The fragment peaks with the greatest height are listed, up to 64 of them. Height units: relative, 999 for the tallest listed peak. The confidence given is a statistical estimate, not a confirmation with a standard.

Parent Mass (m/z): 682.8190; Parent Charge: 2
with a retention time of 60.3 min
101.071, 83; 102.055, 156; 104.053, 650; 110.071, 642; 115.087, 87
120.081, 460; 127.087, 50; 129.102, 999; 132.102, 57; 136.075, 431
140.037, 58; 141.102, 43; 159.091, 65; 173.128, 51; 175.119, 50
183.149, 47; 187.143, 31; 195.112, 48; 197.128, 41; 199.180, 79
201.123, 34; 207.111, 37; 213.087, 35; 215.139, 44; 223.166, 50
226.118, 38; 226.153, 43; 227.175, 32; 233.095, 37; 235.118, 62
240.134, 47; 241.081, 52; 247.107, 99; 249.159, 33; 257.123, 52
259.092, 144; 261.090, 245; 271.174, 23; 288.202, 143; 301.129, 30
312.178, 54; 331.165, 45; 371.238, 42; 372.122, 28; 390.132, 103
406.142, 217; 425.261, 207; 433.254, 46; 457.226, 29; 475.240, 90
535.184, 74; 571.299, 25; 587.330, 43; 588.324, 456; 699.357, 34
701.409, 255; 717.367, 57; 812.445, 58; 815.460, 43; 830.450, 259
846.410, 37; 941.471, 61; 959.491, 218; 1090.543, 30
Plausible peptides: {"(pyro)-QYMEEIYHRI": "confident, 99%"}
PTMs: cyclisation to pyroglutamate on the N-terminus; Calculated monoisotopic mass: 1363.6231 Da; Precursor error: +0.3 ppm; Explained intensity: 60%; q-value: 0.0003; Organism: Homo sapiens; Observed mass: 1363.623 Da
Fragment assignments:
101.071, 83 [imm(Q)]; 102.055, 156 [imm(E)]; 104.053, 650 [imm(M)]; 110.071, 642 [imm(H)]; 115.087, 87 [?]
120.081, 460 [?]; 127.087, 50 [?]; 129.102, 999 [?]; 132.102, 57 [y1]; 136.075, 431 [imm(Y)]
140.037, 58 [?]; 141.102, 43 [?]; 159.091, 65 [?]; 173.128, 51 [?]; 175.119, 50 [?]
183.149, 47 [?]; 187.143, 31 [?]; 195.112, 48 [?]; 197.128, 41 [?]; 199.180, 79 [?]
201.123, 34 [?]; 207.111, 37 [?]; 213.087, 35 [?]; 215.139, 44 [?]; 223.166, 50 [?]
226.118, 38 [?]; 226.153, 43 [?]; 227.175, 32 [?]; 233.095, 37 [internal ME-CO]; 235.118, 62 [?]
240.134, 47 [?]; 241.081, 52 [internal EE-H2O]; 247.107, 99 [a2]; 249.159, 33 [?]; 257.123, 52 [?]
259.092, 144 [internal EE]; 261.090, 245 [internal ME]; 271.174, 23 [y2-NH3]; 288.202, 143 [y2]; 301.129, 30 [internal YH]
312.178, 54 [?]; 331.165, 45 [?]; 371.238, 42 [?]; 372.122, 28 [internal MEE-H2O]; 390.132, 103 [internal MEE]
406.142, 217 [b3]; 425.261, 207 [y3]; 433.254, 46 [?]; 457.226, 29 [internal YHR]; 475.240, 90 [?]
535.184, 74 [b4]; 571.299, 25 [y4-NH3]; 587.330, 43 [?]; 588.324, 456 [y4]; 699.357, 34 [?]
701.409, 255 [y5]; 717.367, 57 [?]; 812.445, 58 [y6-H2O]; 815.460, 43 [?]; 830.450, 259 [y6]
846.410, 37 [?]; 941.471, 61 [?]; 959.491, 218 [y7]; 1090.543, 30 [?]

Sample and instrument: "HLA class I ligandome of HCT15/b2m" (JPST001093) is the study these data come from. Organism of origin: Homo sapiens. Enzyme: none (no digestion step). The instrument was Q Exactive.